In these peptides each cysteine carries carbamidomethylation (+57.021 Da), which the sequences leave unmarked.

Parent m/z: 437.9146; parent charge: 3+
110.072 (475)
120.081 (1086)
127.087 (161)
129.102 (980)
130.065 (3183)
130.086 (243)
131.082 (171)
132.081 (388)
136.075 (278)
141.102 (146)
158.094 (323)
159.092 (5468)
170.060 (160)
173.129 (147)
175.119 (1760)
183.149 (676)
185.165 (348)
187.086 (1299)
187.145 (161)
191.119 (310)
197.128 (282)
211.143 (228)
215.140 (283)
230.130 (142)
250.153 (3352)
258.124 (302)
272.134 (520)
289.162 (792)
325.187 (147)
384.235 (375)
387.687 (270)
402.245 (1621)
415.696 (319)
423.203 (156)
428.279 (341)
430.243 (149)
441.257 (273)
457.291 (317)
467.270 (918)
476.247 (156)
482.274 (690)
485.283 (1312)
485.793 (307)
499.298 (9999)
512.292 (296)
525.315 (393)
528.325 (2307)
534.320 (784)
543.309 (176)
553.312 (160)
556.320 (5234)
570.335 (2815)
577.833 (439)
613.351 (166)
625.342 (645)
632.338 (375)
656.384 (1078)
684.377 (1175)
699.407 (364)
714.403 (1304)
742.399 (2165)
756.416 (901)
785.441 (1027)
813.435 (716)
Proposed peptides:
1) RVGATAWAPLNR	near certain
Modified residues: none; Elemental formula: C58H94N20O15; Monoisotopic mass: 1310.7208 Da; Error: +0.9 ppm; Bonds covered: 8 of 11
Peak labels:
- 175.119: y1+ +R
- 289.162: y2+ +N
- 402.245: y3+ +L
- 499.298: y4+ +P
- 250.153: y4++
- 570.335: y5+ +A
- 756.416: y6+ +W
- 384.235: b4+
- 485.283: b5+ +T
- 556.320: b6+ +A
- 742.399: b7+ +W
- 813.435: b8+ +A
- 512.292: b10++ +PL
- 158.094: y1-NH3+
- 272.134: y2-NH3+
- 482.274: y4-NH3+
- 553.312: y5-NH3+
- 120.081: b2-NH3++
- 467.270: b5-H2O+
- 457.291: a5+
- 528.325: a6+
- 714.403: a7+
- 785.441: a8+
- 183.149: internal PL-CO
- 211.143: internal PL
- 230.130: internal AW-CO
- 258.124: internal AW
- 325.187: internal PLN
- 159.092: imm W

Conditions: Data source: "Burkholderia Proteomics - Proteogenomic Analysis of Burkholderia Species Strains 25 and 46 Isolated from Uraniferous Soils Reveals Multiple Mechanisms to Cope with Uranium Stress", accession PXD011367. Species sampled: Burkholderia sp. H5.7(2011). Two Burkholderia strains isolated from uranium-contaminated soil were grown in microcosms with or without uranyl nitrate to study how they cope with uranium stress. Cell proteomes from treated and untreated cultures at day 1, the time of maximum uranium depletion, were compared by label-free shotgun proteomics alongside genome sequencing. Sample conditions: strain: SRS-46; genome: SAMN08567954; material: cells; treatment: uranyl nitrate; dose: 1000 µM uranium; time: 1 day; medium: 4 M medium with 0.04% yeast extract. enzyme=trypsin. The spectra were recorded on Q Exactive.